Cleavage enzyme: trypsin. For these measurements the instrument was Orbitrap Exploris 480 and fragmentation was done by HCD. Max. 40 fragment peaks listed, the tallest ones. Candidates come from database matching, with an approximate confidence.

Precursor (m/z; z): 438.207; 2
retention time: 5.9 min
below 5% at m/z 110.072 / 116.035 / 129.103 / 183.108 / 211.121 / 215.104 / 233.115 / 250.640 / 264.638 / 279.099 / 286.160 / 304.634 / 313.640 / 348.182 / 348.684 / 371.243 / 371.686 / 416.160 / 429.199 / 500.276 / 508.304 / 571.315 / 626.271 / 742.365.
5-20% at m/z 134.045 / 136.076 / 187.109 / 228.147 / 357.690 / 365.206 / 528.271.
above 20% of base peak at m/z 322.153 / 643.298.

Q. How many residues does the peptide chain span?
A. 7 residues in total.

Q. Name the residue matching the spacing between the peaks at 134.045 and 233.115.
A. Difference 99.070, in line with valine (V) (residue mass 99.068).

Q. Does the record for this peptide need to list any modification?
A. None to report.

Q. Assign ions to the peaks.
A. 134.045 = y1 +D; 233.115 = y2 +V; 228.147 = b2 +AR; 365.206 = b3 +H; 528.271 = b4 +Y; 264.638 = b4++; 643.298 = b5 +D; 322.153 = b5++; 742.365 = b6 +V; 371.686 = b6++; 116.035 = y1-H2O; 215.104 = y2-H2O; 211.121 = b2-NH3; 348.182 = b3-NH3; 626.271 = b5-NH3; 313.640 = b5-NH3++; 500.276 = a4; 429.199 = precursor-H2O++; 279.099 = internal YD; 416.160 = internal HYD; 110.072 = H immonium; 136.076 = Y immonium

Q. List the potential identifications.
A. ARHYDVD
Certainty: 99%

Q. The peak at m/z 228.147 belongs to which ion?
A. For m/z 228.147, the assignment is b2: the first 2 residues (AR), charge 1+.

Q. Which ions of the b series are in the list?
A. b2, b3, b4, b5 and b6.